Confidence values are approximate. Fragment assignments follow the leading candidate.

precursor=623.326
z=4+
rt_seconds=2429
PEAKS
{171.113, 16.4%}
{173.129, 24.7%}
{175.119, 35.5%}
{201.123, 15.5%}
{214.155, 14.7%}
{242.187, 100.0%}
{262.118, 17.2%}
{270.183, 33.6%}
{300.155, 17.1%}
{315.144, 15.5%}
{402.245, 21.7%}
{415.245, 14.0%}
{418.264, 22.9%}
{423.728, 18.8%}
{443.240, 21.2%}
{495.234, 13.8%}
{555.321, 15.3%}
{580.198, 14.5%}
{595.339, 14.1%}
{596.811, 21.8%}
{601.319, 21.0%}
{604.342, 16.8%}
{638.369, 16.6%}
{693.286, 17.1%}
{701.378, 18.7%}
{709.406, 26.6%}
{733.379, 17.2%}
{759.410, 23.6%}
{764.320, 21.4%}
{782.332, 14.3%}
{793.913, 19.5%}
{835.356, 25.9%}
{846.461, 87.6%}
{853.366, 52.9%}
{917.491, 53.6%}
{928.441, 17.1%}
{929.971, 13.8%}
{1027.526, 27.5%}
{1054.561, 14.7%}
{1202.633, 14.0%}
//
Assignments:
242.19,a2
846.46,y8
917.49,y9
175.12,y1
270.18,b2
709.41,y7
173.13,internal TV-CO
402.25,y4
601.32,y11++
793.91,y15++
701.38,y13++
262.12,internal FN
638.37,y6
171.11,b1
201.12,internal TV
1054.56,y10
929.97,y19++
Peptide candidates:
1) (+57.02)-IVFNTGSGAGQTVFHAHAHVLGGR (0.80)
Measured neutral mass: 2489.275 Da

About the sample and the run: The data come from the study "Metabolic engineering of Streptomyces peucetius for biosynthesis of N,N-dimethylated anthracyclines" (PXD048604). The analysed material came from Streptomyces peucetius subsp. caesius. Proteins were digested with trypsin. The instrument in this experiment was Q Exactive HF; ions were fragmented by HCD.